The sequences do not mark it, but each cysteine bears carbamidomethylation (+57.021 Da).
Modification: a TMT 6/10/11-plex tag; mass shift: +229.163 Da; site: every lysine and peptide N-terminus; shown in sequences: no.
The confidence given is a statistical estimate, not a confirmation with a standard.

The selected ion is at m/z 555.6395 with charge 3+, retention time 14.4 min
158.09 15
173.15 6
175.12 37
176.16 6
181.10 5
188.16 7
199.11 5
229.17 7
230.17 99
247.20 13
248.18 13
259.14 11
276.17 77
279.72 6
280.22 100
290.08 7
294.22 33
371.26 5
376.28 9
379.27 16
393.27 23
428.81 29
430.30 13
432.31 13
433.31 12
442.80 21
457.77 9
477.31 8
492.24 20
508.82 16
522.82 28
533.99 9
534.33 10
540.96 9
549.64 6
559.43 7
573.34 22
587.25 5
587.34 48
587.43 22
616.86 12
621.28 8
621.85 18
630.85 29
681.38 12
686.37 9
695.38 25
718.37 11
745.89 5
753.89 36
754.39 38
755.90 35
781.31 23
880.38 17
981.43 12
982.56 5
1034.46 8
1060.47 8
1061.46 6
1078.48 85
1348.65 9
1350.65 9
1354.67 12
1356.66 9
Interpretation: KPTVCESETR (confidence 99%)
Modified residues: only the fixed ones
Elemental formula: C64[13C]8H123N17[15N]2O23S
Mass error: -0.1 ppm
Bonds covered: 9 of 9
Protein match: Striated muscle-specific serine/threonine-protein kinase (Speg, Q63638)
Residues: 1693-1702
Taxon: Rattus norvegicus
Residues the ladder does not order: none
Peak identities:
| m/z | ion |
|---|---|
| 230.17 | intact tag |
| 1078.48 | y9 |
| 276.17 | y2 |
| 587.34 | b6^2+ |
| 175.12 | y1 |
| 294.22 | b1^2+ |
| 630.85 | b7^2+ |
| 522.82 | b5^2+ |
| 695.38 | b8^2+ |
| 393.27 | b3^2+ |
| 781.31 | y6 |
| 587.43 | b1 |
| 442.80 | b4^2+ |
| 492.24 | y4 |
| 621.85 | b7-H2O^2+ |
| 880.38 | y7 |
| 158.09 | y1-NH3 |
| 981.43 | y8 |
| 259.14 | y2-NH3 |
| 686.37 | b8-H2O^2+ |
| 621.28 | y5 |
| 1060.47 | y9-H2O |
| 290.08 | CE internal |
| 559.43 | a1 |
| 1061.46 | y9-NH3 |
| 549.64 | parent-H2O^3+ |
| 199.11 | PT internal |
| 181.10 | PT-H2O internal |
| 587.25 | PTVCE internal |

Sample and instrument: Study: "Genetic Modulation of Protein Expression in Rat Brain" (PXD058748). Sample source (organism): Rattus norvegicus. Sample conditions: material: whole brain. The protein sample was treated with trypsin for digestion. These are HCD spectra acquired on Orbitrap Fusion.